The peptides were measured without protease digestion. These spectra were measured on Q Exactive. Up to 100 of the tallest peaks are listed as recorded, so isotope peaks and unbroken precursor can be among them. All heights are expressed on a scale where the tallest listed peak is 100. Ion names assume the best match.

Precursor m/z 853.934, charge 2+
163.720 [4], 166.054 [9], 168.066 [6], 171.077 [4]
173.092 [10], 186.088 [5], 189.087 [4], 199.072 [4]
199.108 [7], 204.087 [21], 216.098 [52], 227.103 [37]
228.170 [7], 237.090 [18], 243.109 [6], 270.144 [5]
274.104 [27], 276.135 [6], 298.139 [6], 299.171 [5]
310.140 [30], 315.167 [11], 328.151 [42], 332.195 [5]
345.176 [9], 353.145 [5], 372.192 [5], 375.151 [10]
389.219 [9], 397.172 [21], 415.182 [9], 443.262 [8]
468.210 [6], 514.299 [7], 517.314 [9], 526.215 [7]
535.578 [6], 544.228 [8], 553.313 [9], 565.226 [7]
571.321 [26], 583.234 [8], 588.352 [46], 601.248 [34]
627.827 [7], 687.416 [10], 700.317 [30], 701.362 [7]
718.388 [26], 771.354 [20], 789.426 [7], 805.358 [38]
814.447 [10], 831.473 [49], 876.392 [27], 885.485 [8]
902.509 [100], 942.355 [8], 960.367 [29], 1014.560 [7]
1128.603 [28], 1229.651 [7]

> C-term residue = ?
Residue: serine (S).

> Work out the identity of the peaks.
| m/z | ion |
|---|---|
| 805.358 | y8 |
| 876.392 | y9 |
| 216.098 | b2 |
| 315.167 | b3 |
| 443.262 | b4 |
| 571.321 | b5 |
| 718.388 | b6 |
| 831.473 | b7 |
| 902.509 | b8 |
| 1128.603 | b10 |
| 1229.651 | b11 |
| 199.072 | b2-NH3 |
| 298.139 | b3-NH3 |
| 553.313 | b5-H2O |
| 701.362 | b6-NH3 |
| 814.447 | b7-NH3 |
| 885.485 | b8-NH3 |
| 171.077 | int(TS-H2O) |
| 189.087 | int(TS) |
| 199.108 | int(PE-CO) |
| 227.103 | int(PE) |
| 228.170 | int(VK) |
| 274.104 | int(SEG) |
| 276.135 | int(QF) |
| 310.140 | int(PET-H2O) |
| 328.151 | int(PET) |
| 332.195 | int(FIA) |
| 375.151 | int(TSEG) |
| 389.219 | int(QFI) |
| 415.182 | int(PETS) |
| 517.314 | int(KQFI) |
| 544.228 | int(PETSE) |
| 601.248 | int(PETSEG) |

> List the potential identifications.
- TNVKQFIAPETSEGVS: very high

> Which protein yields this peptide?
D-glucuronyl C5-epimerase (Glce, Q9EPS3, Mus musculus), residues 269 to 284.

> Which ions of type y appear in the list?
y8 and y9.

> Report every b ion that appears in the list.
b2, b3, b4, b5, b6, b7, b8, b10 and b11.

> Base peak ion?
m/z: 902.509 | Ion: b8 | Description: the first 8 residues (TNVKQFIA), charge 1+